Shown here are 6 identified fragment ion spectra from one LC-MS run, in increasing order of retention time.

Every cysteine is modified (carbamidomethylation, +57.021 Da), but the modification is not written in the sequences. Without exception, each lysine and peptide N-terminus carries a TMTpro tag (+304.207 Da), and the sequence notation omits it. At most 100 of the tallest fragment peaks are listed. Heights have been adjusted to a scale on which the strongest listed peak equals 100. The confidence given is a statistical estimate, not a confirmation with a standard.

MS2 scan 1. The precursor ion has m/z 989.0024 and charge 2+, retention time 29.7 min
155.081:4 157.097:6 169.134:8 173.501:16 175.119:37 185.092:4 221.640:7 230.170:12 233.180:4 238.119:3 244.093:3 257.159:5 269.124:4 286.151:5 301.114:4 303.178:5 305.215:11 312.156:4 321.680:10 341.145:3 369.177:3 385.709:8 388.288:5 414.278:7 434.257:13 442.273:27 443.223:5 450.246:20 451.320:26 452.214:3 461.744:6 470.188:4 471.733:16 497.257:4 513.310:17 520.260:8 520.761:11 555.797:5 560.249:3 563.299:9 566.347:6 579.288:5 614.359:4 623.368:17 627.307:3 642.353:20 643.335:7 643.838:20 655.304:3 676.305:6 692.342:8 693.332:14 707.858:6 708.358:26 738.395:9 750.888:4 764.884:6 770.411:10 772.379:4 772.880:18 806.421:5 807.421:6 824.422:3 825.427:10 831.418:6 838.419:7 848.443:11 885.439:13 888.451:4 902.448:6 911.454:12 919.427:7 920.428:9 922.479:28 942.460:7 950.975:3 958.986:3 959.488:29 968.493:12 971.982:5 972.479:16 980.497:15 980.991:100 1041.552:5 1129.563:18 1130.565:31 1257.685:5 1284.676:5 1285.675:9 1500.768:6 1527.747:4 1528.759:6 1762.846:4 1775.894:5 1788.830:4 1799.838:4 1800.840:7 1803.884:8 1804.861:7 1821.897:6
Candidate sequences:
* EEERPLPENEFQR [99%]
Mass error: -1.1 ppm | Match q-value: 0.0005 | Organism: Rattus norvegicus | Measured neutral mass: 1975.990 Da
What each peak is: {"y_1": 175.12, "y_2-17": 286.15, "y_2": 303.18, "whole tag": 305.22, "int. PEN": 341.15, "b_1": 434.26, "y_3": 450.25, "int. PENE": 470.19, "b_2": 563.30, "y_4": 579.29, "y_10^2": 643.34, "y_5-17": 676.31, "b_3": 692.34, "y_5": 693.33, "y_11^2": 707.86, "y_12^2": 772.38, "b_4-17": 831.42, "b_4": 848.44, "y_7": 919.43, "precursor-17^2": 980.50, "b_6-17": 1041.55, "y_9": 1129.56, "b_8": 1284.68, "y_10": 1285.68}

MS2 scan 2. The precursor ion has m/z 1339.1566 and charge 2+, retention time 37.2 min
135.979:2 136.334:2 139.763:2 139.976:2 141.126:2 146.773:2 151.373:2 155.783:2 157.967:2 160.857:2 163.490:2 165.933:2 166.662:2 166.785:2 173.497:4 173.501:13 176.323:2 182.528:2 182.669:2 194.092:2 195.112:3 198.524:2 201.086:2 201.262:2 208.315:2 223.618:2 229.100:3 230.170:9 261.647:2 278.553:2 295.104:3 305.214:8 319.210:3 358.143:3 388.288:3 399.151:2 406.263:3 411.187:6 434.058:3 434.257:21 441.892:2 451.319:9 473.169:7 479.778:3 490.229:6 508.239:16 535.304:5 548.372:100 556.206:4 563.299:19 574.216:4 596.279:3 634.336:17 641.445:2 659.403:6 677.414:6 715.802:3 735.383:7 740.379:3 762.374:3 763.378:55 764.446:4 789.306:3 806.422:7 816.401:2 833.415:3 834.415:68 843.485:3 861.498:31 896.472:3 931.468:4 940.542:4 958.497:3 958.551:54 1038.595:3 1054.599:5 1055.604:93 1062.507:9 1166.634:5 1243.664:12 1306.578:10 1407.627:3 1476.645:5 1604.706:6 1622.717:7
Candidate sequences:
* EEAEAPMEDTSQPPPSEPK [99%]
Mass error: -3.7 ppm | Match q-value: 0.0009 | Organism: Rattus norvegicus | Measured neutral mass: 2676.299 Da
What each peak is: {"int. PP": 195.11, "int. EA": 201.09, "int. PM": 229.10, "whole tag": 305.21, "int. PME": 358.14, "a_1": 406.26, "int. PPSE": 411.19, "b_1": 434.26, "y_1": 451.32, "int. PMED": 473.17, "int. PPPSE": 508.24, "a_2": 535.30, "y_2": 548.37, "b_2": 563.30, "int. PMEDT": 574.22, "b_3": 634.34, "y_3-18": 659.40, "y_3": 677.41, "a_4": 735.38, "b_4": 763.38, "y_4": 764.45, "a_5": 806.42, "b_5-18": 816.40, "b_5": 834.42, "y_5-18": 843.49, "y_5": 861.50, "b_6": 931.47, "y_6-18": 940.54, "y_6": 958.55, "y_7": 1055.60, "b_7": 1062.51, "y_8-17": 1166.63, "b_9": 1306.58, "b_10": 1407.63, "b_11-18": 1476.65, "b_12-18": 1604.71, "b_12": 1622.72}

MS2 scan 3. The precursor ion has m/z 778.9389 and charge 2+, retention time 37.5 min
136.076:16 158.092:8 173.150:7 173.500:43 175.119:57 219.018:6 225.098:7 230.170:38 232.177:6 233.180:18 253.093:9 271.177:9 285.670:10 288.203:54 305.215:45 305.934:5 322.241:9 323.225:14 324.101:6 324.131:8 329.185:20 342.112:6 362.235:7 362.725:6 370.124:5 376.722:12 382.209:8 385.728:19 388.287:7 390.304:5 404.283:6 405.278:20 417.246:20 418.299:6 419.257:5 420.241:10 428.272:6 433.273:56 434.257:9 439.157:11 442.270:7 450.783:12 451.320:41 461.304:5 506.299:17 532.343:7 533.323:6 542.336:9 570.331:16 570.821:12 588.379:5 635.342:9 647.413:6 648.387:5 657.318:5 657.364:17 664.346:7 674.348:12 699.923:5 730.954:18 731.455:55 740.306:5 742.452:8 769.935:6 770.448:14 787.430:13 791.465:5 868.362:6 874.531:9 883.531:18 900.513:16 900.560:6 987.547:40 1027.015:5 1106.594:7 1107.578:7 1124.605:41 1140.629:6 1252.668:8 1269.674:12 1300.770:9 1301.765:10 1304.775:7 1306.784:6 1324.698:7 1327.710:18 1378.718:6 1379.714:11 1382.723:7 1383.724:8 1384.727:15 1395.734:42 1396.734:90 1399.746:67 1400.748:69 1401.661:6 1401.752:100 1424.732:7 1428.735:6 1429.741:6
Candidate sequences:
* QHSLLQEELR [99%]
Mass error: -0.7 ppm | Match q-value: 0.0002 | Organism: Rattus norvegicus | Measured neutral mass: 1555.863 Da
What each peak is: {"y_1-17": 158.09, "y_1": 175.12, "y_2-17": 271.18, "y_2": 288.20, "whole tag": 305.22, "a_1": 405.28, "y_3": 417.25, "b_1": 433.27, "b_5^2": 442.27, "b_6^2": 506.30, "a_2": 542.34, "b_2": 570.33, "b_7^2": 570.82, "b_8^2": 635.34, "y_5-17": 657.32, "b_3": 657.36, "y_5": 674.35, "a_4": 742.45, "precursor-18^2": 769.94, "b_4": 770.45, "y_6": 787.43, "b_5": 883.53, "y_7": 900.51, "y_8": 987.55, "y_9-18": 1106.59, "y_9-17": 1107.58, "y_9": 1124.61, "b_7": 1140.63, "b_8": 1269.67}

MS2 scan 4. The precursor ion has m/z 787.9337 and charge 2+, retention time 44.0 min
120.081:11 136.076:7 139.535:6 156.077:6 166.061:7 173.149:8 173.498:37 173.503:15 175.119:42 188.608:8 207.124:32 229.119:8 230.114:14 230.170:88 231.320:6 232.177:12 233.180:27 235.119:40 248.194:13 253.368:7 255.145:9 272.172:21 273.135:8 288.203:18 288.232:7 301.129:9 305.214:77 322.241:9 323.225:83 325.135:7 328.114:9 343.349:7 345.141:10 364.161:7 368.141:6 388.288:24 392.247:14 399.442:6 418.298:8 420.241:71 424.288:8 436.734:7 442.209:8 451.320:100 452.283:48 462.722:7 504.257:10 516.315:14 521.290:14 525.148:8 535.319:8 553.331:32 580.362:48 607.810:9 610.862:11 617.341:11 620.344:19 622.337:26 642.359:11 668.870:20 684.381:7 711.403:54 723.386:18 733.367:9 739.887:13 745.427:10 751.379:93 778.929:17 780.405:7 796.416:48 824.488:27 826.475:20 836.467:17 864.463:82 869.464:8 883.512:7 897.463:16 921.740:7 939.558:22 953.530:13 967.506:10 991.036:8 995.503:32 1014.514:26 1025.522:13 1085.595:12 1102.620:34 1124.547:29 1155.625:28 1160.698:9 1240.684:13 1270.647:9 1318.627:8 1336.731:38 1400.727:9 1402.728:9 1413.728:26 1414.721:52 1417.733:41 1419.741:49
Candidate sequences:
* DTTELMEK [99%]
Mass error: +0.6 ppm | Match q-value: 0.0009 | Measured neutral mass: 1573.853 Da
What each peak is: {"whole tag": 305.21, "a_1": 392.25, "b_1": 420.24, "y_1": 451.32, "b_2": 521.29, "y_2": 580.36, "b_3": 622.34, "y_3": 711.40, "a_4": 723.39, "b_4-18": 733.37, "b_4": 751.38, "precursor-18^2": 778.93, "y_4": 824.49, "a_5": 836.47, "b_5": 864.46, "y_5": 953.53, "a_6": 967.51, "b_6": 995.50, "b_7": 1124.55, "y_7": 1155.63}

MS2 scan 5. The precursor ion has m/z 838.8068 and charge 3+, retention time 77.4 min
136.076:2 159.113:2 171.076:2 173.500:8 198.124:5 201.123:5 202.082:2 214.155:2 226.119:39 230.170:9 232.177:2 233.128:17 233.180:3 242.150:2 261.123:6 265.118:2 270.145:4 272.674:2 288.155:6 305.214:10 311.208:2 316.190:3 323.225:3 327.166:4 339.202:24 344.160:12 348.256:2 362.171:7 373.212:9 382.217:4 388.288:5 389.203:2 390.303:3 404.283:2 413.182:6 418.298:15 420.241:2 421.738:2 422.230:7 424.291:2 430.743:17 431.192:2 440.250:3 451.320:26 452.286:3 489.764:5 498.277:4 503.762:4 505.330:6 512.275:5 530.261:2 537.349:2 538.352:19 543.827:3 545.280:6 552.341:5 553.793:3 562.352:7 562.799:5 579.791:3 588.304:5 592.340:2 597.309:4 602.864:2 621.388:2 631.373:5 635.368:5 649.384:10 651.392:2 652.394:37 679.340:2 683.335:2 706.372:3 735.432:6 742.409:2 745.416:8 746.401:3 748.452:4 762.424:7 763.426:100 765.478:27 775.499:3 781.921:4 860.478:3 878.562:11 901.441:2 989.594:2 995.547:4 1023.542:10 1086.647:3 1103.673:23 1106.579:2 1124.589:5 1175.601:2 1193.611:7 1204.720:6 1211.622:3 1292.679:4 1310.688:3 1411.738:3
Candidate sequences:
* LSGSNPYTSVTPQIINSK [99%]
Mass error: -0.0 ppm | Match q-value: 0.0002 | Measured neutral mass: 2513.399 Da
What each peak is: {"immonium Y": 136.08, "int. PQ-28": 198.12, "int. VT": 201.12, "int. SN": 202.08, "int. QI-28": 214.16, "int. PQ": 226.12, "int. PY-28": 233.13, "int. QI": 242.15, "int. PY": 261.12, "int. YT": 265.12, "int. TSV-18": 270.15, "int. TSV": 288.16, "whole tag": 305.21, "int. TPQ": 327.17, "int. PQI": 339.20, "int. PYT-18": 344.16, "int. PYT": 362.17, "int. TSVT": 389.20, "a_1": 390.30, "b_1": 418.30, "int. TPQI": 440.25, "y_1": 451.32, "int. PQII": 452.29, "b_2": 505.33, "y_2": 538.35, "y_7-17^2": 543.83, "y_7^2": 552.34, "b_3": 562.35, "y_8^2": 602.86, "a_4": 621.39, "b_4-18": 631.37, "y_3-17": 635.37, "b_4": 649.38, "y_3": 652.39, "a_5": 735.43, "b_5-18": 745.42, "b_5-17": 746.40, "y_4-17": 748.45, "b_5": 763.43, "y_4": 765.48, "b_6": 860.48, "y_5": 878.56, "y_6-17": 989.59, "a_7": 995.55, "b_7": 1023.54, "y_7-17": 1086.65, "y_7": 1103.67, "b_8-18": 1106.58, "b_8": 1124.59, "b_9-18": 1193.61, "y_8": 1204.72, "b_9": 1211.62, "b_10-18": 1292.68, "b_10": 1310.69, "b_11": 1411.74}

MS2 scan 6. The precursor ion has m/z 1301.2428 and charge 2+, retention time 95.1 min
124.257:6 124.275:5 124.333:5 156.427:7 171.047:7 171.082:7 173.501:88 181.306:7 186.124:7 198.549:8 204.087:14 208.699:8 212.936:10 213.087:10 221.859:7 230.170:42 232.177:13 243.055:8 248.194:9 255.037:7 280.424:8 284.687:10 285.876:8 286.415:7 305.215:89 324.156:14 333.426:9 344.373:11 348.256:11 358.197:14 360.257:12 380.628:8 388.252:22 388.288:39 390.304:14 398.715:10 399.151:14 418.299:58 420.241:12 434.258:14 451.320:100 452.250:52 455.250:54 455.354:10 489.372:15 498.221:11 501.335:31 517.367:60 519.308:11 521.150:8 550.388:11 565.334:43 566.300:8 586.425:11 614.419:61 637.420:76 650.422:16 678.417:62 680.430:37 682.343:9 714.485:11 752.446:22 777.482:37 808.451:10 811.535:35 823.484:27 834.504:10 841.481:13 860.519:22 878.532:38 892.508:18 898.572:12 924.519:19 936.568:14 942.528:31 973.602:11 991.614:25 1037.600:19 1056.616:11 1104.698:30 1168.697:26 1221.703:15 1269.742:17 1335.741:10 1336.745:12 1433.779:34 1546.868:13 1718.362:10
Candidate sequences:
* M(+15.99)LIYTILPDGEVIADSVK [99%]
Mass error: +3.0 ppm | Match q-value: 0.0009 | Measured neutral mass: 2600.471 Da
What each peak is: {"whole tag": 305.22, "int. PDGE": 399.15, "y_1": 451.32, "b_1": 452.25, "int. PDGEV": 498.22, "b_2-64": 501.34, "y_2": 550.39, "b_2": 565.33, "b_3-64": 614.42, "y_3": 637.42, "a_3": 650.42, "b_3": 678.42, "y_4": 752.45, "b_4-64": 777.48, "y_5": 823.48, "b_4": 841.48, "b_5-64": 878.53, "b_5-18": 924.52, "y_6": 936.57, "b_5": 942.53, "b_6-64": 991.61, "b_6-18": 1037.60, "b_7-64": 1104.70, "b_7": 1168.70, "y_9": 1221.70, "y_11": 1433.78, "y_12": 1546.87}

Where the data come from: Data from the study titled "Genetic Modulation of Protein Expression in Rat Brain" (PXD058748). The sample under study is from Rattus norvegicus. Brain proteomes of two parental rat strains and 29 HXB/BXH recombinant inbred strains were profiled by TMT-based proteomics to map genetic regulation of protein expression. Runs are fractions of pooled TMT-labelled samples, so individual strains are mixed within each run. Experimental condition: material: whole brain. Digestion: trypsin. The peptide ions were fragmented by HCD; the mass spectrometer was Orbitrap Fusion.